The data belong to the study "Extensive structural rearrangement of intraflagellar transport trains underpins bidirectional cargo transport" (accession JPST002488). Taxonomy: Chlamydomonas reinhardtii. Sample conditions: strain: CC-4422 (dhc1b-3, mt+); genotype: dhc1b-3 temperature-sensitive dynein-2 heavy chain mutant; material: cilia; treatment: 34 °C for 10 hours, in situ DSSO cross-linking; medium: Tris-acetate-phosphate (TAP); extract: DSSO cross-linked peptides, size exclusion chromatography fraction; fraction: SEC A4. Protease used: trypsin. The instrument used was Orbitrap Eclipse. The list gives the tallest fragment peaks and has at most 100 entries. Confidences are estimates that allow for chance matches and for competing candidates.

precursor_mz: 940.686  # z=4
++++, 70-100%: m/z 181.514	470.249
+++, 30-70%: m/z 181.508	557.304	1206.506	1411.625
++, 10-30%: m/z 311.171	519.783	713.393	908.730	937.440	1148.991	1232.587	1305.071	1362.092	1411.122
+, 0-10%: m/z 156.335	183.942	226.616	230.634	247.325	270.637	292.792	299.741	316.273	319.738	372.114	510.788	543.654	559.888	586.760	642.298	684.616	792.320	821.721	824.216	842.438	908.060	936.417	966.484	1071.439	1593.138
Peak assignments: 557.304 y5, 713.393 y7, 842.438 y8, 470.249 y9++, 519.783 y10++, 1071.439 b9, 642.298 b11++, 1148.991 b21++, 1206.506 b22++, 908.060 b25+++, 1411.122 b26++, 311.171 internal PVN, 1411.625 b26++ iso1
Match: MRDVMSYGMVLC[Carbamidomethyl]ASDDAHGTVDPVNVPEGVPVGER (fairly high, 90%)
Mods: carbamidomethylation on C12
Calculated monoisotopic mass: 3758.7161 Da
Matched intensity: 45%
From protein: tRNA-binding domain-containing protein (CHLRE_03g145967v5, A0A2K3DVD7)